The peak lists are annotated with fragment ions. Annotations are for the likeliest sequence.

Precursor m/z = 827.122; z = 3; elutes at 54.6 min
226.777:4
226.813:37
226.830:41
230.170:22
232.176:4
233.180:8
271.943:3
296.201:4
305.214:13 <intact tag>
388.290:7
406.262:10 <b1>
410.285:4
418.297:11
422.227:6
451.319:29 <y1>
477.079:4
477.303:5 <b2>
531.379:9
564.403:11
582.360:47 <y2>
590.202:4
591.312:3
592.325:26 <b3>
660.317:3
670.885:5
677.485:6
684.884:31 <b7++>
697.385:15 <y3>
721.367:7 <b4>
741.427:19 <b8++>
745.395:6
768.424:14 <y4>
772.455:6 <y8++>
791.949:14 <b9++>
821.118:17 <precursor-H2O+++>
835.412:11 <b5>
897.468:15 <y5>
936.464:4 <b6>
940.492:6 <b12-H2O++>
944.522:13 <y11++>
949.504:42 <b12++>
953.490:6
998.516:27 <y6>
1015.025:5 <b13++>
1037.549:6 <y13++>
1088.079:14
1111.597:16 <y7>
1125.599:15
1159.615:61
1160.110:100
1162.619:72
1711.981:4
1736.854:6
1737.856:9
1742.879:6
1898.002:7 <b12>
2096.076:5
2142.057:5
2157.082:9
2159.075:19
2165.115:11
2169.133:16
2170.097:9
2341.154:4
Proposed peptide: [TMTpro]-TADENTK[TMTpro]LTEADMK[TMTpro]
Chance of being right: 0.99
Alternatives: nothing close
Formula: C87[13C]21H182N20[15N]6O36S
Explained intensity: 41%
From protein: Putative phosphoenolpyruvate carboxylase (Bd1052, Q6MP17)
Position in protein: 41-54
Precursor neutral mass: 2478.344 Da
Order not fixed by the main ion series: none

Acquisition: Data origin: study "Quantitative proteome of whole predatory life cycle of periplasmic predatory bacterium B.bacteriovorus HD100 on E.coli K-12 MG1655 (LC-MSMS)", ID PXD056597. Sample from Bdellovibrio bacteriovorus HD100. Sample details: strain: HD100 and K-12 MG1655; material: cell pellet; genotype: wild type; medium: Ca/HEPES buffer. The protease here was trypsin. Analysis was carried out on Orbitrap Fusion Lumos.